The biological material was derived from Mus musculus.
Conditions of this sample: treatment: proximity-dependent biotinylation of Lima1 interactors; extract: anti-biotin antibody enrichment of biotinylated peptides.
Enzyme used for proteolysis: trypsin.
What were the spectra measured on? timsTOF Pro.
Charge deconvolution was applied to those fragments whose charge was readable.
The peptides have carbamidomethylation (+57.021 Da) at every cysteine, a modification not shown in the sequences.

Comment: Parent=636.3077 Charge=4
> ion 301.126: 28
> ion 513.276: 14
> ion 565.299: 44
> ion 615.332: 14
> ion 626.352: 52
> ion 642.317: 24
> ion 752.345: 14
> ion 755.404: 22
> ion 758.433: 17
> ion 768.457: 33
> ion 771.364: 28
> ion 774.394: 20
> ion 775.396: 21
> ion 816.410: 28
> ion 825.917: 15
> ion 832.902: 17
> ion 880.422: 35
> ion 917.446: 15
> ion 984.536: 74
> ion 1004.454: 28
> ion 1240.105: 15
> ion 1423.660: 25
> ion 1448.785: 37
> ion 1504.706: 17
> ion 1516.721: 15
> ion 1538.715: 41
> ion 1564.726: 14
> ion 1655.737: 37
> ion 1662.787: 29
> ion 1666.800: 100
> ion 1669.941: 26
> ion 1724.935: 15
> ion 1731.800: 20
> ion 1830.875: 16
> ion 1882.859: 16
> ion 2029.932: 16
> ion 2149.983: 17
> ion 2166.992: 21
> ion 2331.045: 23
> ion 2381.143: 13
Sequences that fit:
* VLYHFNLSTSTHDFPAM(+15.99)FGDVK | fairly high, 85%
* none of these | very low, 15%
Matched intensity: 27% | Bonds covered: 8 of 21 | Protein match: Uridine phosphorylase 1 (Upp1, P52624) | Position in protein: 34-55 | Taxon: Mus musculus | Precursor neutral mass: 2541.202 Da | Peptide ends: one end was not made by the enzyme
Interpreted peaks: 565.30 is y5, 1655.74 is y15, 880.42 is y8, 1662.79 is b14, 2166.99 is y19, 774.39 is b6, 2149.98 is y19-NH3, 1504.71 is y14-CH4SO, 1882.86 is y17, 2029.93 is y18, 1830.88 is b16, 513.28 is b4